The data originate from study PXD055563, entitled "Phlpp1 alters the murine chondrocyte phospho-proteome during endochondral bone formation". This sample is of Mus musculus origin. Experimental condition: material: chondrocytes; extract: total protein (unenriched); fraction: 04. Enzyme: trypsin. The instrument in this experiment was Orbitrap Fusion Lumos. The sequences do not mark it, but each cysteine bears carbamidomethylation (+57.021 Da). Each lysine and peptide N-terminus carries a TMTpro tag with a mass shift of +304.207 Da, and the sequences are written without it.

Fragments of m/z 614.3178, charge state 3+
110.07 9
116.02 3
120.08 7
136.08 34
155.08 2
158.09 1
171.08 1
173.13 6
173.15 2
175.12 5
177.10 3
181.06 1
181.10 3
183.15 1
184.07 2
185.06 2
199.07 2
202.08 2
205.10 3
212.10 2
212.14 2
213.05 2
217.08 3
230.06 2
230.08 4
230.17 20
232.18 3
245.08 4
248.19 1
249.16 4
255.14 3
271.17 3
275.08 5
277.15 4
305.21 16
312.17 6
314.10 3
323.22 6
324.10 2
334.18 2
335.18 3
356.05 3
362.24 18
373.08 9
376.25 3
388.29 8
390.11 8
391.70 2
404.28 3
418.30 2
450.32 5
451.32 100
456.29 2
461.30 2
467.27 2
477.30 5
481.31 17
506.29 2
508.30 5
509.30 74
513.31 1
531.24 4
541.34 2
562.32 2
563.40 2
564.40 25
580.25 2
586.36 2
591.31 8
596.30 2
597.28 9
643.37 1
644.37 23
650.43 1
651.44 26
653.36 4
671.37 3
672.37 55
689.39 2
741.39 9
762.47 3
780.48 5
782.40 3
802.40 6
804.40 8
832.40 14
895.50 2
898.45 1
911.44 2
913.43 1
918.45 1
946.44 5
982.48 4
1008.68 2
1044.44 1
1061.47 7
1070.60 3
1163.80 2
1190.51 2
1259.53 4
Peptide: GFYCNDESIK 99%
Modifications: only the fixed ones
Formula: C69[13C]14H127N15[15N]4O25S
Error: -0.4 ppm
Backbone bonds with an ion: 9 of 9
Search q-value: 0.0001
Source protein: Phospholipid phosphatase 3 (Plpp3, Q99JY8)
Position in protein: 65-74
Measured neutral mass: 1839.932 Da
Order taken from the database: none
Identified fragments:
imm. F	120.08
imm. Y	136.08
ES-H2O internal	199.07
ND-CO internal	202.08
ES internal	217.08
ND internal	230.08
DE internal	245.08
CN internal	275.08
cleaved tag	305.21
YC internal	324.10
b1	362.24
CND internal	390.11
y1	451.32
a2	481.31
b2	509.30
y2	564.40
a3	644.37
y3	651.44
b3	672.37
y4-H2O	762.47
y4	780.48
a4	804.40
b4	832.40
y5	895.50
a5	918.45
b5	946.44
b6-NH3	1044.44
b6	1061.47
b7	1190.51
b8-H2O	1259.53